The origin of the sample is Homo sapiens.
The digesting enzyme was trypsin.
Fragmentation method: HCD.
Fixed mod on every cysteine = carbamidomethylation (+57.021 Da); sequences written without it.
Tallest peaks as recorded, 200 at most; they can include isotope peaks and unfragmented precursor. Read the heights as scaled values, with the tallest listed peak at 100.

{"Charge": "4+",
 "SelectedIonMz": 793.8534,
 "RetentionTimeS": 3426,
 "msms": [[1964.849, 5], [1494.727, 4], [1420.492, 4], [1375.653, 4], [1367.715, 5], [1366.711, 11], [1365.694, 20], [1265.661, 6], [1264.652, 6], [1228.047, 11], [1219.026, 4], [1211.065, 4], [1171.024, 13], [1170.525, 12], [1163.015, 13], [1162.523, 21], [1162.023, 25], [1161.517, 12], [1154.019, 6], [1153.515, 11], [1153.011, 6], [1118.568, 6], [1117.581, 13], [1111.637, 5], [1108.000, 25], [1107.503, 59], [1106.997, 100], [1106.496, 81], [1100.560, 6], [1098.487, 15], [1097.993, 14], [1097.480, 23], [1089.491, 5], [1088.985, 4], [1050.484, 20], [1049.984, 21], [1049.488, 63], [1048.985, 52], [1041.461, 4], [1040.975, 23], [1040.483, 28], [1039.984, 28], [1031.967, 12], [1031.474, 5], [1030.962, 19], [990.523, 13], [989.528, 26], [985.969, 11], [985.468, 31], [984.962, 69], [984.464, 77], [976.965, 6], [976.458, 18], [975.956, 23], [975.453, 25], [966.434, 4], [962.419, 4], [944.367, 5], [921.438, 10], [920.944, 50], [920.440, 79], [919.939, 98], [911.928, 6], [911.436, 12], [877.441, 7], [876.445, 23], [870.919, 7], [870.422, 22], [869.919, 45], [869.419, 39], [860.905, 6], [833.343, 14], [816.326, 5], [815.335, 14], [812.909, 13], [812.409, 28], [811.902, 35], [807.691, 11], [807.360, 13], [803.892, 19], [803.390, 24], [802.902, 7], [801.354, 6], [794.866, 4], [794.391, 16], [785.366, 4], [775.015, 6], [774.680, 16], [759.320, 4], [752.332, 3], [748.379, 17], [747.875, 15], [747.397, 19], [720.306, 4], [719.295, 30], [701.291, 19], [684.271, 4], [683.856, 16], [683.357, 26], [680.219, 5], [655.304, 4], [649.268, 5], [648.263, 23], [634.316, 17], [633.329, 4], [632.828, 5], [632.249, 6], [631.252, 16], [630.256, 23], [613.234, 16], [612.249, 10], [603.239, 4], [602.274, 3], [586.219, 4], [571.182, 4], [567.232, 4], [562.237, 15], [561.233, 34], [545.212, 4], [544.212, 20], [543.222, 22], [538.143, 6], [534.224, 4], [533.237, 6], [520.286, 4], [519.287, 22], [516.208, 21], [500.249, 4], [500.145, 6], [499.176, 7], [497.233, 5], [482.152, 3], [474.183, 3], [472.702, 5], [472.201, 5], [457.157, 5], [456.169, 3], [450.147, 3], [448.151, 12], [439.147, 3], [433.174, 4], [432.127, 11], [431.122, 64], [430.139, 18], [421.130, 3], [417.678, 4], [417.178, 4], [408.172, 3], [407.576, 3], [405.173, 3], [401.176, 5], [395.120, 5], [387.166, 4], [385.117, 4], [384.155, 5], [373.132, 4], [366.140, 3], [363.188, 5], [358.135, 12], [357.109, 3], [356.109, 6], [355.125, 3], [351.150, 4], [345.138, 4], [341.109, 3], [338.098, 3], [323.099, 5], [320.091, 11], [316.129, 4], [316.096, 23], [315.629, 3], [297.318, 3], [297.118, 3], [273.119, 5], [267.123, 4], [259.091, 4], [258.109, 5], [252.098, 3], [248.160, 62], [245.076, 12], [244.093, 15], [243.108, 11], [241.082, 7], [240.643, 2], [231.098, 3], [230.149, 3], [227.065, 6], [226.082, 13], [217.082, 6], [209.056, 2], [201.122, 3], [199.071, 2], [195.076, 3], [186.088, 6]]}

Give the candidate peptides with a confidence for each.
QGM[Oxidation]DLSANQDEETDQETFQLEIDRDTK
Match probability: 99%
Close rivals: -

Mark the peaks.
248.160 = y(2); 363.188 = y(3); 519.287 = y(4); 634.316 = y(5); 747.397 = y(6); 876.445 = y(7); 989.528 = y(8); 1117.581 = y(9); 1264.652 = y(10); 632.828 = y(10)²⁺; 1365.694 = y(11); 683.357 = y(11)²⁺; 1494.727 = y(12); 747.875 = y(12)²⁺; 811.902 = y(13)²⁺; 869.419 = y(14)²⁺; 919.939 = y(15)²⁺; 984.464 = y(16)²⁺; 1048.985 = y(17)²⁺; 1106.496 = y(18)²⁺; 1170.525 = y(19)²⁺; 186.088 = b(2); 448.151 = b(4); 561.233 = b(5); 648.263 = b(6); 719.295 = b(7); 833.343 = b(8); 230.149 = y(2)-H2O; 1100.560 = y(9)-NH3; 802.902 = y(13)-H2O²⁺; 803.390 = y(13)-NH3²⁺; 860.905 = y(14)-NH3²⁺; 911.436 = y(15)-NH3²⁺; 975.453 = y(16)-H2O²⁺; 1039.984 = y(17)-H2O²⁺; 1097.480 = y(18)-H2O²⁺; 1161.517 = y(19)-H2O²⁺; 1162.023 = y(19)-NH3²⁺; 1219.026 = y(20)-NH3²⁺; 316.096 = b(3)-NH3; 430.139 = b(4)-H2O; 431.122 = b(4)-NH3; 497.233 = b(5)-CH4SO; 543.222 = b(5)-H2O; 544.212 = b(5)-NH3; 630.256 = b(6)-H2O; 655.304 = b(7)-CH4SO; 701.291 = b(7)-H2O; 815.335 = b(8)-H2O; 816.326 = b(8)-NH3; 944.367 = b(9)-NH3; 533.237 = a(5); 199.071 = int TD-H2O; 201.122 = int LS; 217.082 = int TD; 227.065 = int DE-H2O; 231.098 = int ET; 241.082 = int EE-H2O; 243.108 = int NQ; 244.093 = int QD; 245.076 = int DE; 258.109 = int QE; 259.091 = int EE; 273.119 = int SAN; 320.091 = int GM[Oxidation]D; 345.138 = int TDQ; 355.125 = int QDE-H2O; 358.135 = int NQD; 373.132 = int QDE; 401.176 = int SANQ; 433.174 = int GM[Oxidation]DL; 474.183 = int ETDQ; 500.249 = int IDRD; 432.127 = b(4)-NH3 M+1; 520.286 = y(4) M+1; 545.212 = b(5)-NH3 M+1; 562.237 = b(5) M+1; 633.329 = y(10)²⁺ M+1; 649.268 = b(6) M+1; 683.856 = y(11)²⁺ M+1; 748.379 = y(12)²⁺ M+1; 803.892 = y(13)-NH3²⁺ M+1; 812.409 = y(13)²⁺ M+1; 812.909 = y(13)²⁺ M+2; 869.919 = y(14)²⁺ M+1; 870.422 = y(14)²⁺ M+2; 870.919 = y(14)²⁺ M+3; 877.441 = y(7) M+1; 920.440 = y(15)²⁺ M+1; 920.944 = y(15)²⁺ M+2; 921.438 = y(15)²⁺ M+3; 975.956 = y(16)-H2O²⁺ M+1; 976.458 = y(16)-H2O²⁺ M+2; 976.965 = y(16)-H2O²⁺ M+3; 984.962 = y(16)²⁺ M+1; 985.468 = y(16)²⁺ M+2; 985.969 = y(16)²⁺ M+3; 990.523 = y(8) M+1; 1040.483 = y(17)-H2O²⁺ M+1; 1040.975 = y(17)-H2O²⁺ M+2; 1049.488 = y(17)²⁺ M+1; 1049.984 = y(17)²⁺ M+2; 1050.484 = y(17)²⁺ M+3; 1106.997 = y(18)²⁺ M+1; 1107.503 = y(18)²⁺ M+2; 1108.000 = y(18)²⁺ M+3; 1162.523 = y(19)-NH3²⁺ M+1; 1163.015 = y(19)-NH3²⁺ M+2; 1171.024 = y(19)²⁺ M+1; 1265.661 = y(10) M+1

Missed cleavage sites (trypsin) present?
The sequence shows 1: after R24.

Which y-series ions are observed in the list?
y2, y3, y4, y5, y6, y7, y8, y9, y10, y11, y12, y13, y14, y15, y16, y17, y18 and y19.

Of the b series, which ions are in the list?
b2, b4, b5, b6, b7 and b8.

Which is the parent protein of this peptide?
Fascin (FSCN1, Q16658), residues 277 to 303.